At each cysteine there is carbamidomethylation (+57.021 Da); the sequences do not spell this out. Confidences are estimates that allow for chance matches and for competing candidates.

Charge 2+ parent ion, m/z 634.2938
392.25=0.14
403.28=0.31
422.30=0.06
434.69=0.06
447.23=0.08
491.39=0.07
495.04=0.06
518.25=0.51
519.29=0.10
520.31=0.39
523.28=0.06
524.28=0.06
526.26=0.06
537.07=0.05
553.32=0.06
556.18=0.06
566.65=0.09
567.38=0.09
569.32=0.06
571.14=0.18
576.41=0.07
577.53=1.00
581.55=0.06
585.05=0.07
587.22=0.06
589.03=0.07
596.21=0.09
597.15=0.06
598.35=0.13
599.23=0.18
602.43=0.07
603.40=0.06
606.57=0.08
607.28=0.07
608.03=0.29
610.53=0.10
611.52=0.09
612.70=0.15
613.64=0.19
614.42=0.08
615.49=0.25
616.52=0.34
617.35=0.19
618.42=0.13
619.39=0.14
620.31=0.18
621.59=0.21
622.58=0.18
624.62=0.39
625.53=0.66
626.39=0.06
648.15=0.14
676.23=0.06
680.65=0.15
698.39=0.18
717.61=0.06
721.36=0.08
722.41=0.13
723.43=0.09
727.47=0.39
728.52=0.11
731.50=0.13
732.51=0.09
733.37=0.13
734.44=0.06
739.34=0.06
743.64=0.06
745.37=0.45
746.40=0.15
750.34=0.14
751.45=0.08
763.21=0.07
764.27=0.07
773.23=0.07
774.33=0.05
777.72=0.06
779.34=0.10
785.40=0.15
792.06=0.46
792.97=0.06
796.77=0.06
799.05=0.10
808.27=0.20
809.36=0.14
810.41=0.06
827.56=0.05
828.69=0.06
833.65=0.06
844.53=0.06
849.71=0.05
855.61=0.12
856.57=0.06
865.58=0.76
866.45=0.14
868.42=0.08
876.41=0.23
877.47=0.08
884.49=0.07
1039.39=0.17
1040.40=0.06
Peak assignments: 403.28 = y4, 518.25 = y5, 745.37 = y7, 876.41 = y8, 1039.39 = y9, 520.31 = y9²⁺, 392.25 = b3, 523.28 = b4, 750.34 = b6, 733.37 = b6-NH3, 722.41 = a6, 625.53 = precursor-H2O²⁺, 519.29 = y5 M+1, 734.44 = b6-NH3 M+1, 746.40 = y7 M+1, 751.45 = b6 M+1, 877.47 = y8 M+1, 1040.40 = y9 M+1
Rank 1: IDYMNLDGGNR
Conf.: highly likely, 90%
Not ruled out: none
PTMs: none; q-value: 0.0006; Residues whose order the peaks leave open: I1-D2, N5-L6, G8-R11

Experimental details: The biological material was derived from Magallana gigas. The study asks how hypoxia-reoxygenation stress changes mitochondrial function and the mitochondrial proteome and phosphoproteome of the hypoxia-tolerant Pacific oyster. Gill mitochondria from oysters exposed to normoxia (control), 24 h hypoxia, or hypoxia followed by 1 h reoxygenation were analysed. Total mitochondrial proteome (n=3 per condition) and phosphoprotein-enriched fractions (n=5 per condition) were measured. Experimental condition: material: gill mitochondria; extract: phosphoprotein-enriched mitochondrial proteins. Protease used: trypsin. Expect fragment mass errors of up to 0.5 m/z.